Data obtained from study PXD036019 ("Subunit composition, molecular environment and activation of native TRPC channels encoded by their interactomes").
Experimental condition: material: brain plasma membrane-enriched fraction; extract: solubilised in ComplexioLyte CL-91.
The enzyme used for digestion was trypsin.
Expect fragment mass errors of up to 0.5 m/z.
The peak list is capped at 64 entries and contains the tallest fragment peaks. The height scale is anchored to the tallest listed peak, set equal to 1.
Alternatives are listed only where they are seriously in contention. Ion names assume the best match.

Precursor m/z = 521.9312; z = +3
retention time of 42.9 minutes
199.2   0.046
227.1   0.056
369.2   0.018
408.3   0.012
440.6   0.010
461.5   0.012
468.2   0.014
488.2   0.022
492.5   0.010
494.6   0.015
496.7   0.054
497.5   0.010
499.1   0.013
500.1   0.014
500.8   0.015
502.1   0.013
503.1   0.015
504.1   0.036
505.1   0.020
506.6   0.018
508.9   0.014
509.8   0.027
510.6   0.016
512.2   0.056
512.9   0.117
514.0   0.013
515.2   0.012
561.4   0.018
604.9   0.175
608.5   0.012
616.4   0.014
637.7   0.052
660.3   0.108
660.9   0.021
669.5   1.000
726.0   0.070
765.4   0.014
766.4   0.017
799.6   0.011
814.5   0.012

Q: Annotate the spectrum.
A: y5 (660.3); y8++ (496.7); y10++ (604.9); y11++ (669.5); y12++ (726.0); b2 (227.1); a2 (199.2)

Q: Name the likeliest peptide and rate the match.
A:
1. LLESEAM[+15.9949]NESLRR (0.99)

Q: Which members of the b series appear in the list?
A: b2.

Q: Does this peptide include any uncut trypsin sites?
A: Missed after R12; count 1.